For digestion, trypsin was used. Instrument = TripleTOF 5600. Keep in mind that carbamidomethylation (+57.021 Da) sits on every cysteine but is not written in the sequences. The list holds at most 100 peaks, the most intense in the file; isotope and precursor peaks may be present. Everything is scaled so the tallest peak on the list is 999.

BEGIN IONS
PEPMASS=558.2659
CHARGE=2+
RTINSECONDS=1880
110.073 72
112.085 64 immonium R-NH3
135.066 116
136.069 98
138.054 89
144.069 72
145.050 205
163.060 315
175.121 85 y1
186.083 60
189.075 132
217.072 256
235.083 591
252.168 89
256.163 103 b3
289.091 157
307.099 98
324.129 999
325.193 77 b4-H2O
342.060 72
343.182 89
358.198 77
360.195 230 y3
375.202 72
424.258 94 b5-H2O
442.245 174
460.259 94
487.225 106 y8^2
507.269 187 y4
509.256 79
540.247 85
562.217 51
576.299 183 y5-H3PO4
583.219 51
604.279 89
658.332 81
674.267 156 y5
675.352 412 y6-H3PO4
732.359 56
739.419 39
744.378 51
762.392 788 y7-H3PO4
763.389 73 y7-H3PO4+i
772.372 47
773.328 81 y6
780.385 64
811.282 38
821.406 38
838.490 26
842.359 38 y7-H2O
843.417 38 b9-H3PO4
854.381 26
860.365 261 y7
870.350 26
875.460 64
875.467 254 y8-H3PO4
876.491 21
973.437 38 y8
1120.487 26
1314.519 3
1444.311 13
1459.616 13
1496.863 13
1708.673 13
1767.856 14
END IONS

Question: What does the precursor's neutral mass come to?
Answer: Multiplying (m/z − 1.00728) by 2 gives a neutral mass of 1114.517 Da.

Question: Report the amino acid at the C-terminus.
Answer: Arginine, written R.

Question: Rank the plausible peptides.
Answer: AALSVS[Phospho]FGQR, probability 99%